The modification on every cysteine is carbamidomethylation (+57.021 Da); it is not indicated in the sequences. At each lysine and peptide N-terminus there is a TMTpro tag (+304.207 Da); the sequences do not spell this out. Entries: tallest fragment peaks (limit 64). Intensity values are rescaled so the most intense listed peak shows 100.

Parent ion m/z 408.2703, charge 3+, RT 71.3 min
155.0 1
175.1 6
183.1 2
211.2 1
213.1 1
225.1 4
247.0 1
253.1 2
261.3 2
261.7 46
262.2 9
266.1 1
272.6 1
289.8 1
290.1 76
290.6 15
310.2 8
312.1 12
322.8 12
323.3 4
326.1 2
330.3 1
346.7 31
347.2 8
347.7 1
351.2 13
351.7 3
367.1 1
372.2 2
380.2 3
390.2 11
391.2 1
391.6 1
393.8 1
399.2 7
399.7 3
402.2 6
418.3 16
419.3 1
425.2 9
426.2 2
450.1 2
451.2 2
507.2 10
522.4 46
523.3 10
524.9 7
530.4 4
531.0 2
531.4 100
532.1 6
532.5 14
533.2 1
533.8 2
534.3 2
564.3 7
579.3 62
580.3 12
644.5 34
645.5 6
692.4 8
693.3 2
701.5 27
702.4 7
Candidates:
#1 LLLGPLHR (prob. 99%)
PTMs: only the fixed ones
Mass error: +0.7 ppm
Backbone bonds with an ion: 7 of 7
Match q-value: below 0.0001
Explained peaks: 531.4 (b2); 290.1 (y5++); 579.3 (y5); 522.4 (y4); 261.7 (y4++); 644.5 (b3); 346.7 (y6++); 701.5 (b4); 418.3 (b1); 351.2 (b4++); 580.3 (y5 isotope); 322.8 (b3++); 312.1 (y2); 390.2 (a1); 523.3 (y4 isotope); 425.2 (y3); 692.4 (y6); 524.9 (b7++); 702.4 (b4 isotope); 175.1 (y1); 645.5 (b3 isotope); 399.7 (b5++); 693.3 (y6 isotope); 426.2 (y3 isotope); 419.3 (b1 isotope)

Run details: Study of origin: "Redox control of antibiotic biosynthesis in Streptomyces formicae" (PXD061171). The sample originates from Streptomyces formicae. Sample conditions: material: whole-cell biomass; medium: SFM agar; time: 5 days growth. Digestion: trypsin. Instrument: Orbitrap Eclipse; fragmentation: CID. Low-resolution MS/MS; allow 0.5 m/z on fragment masses.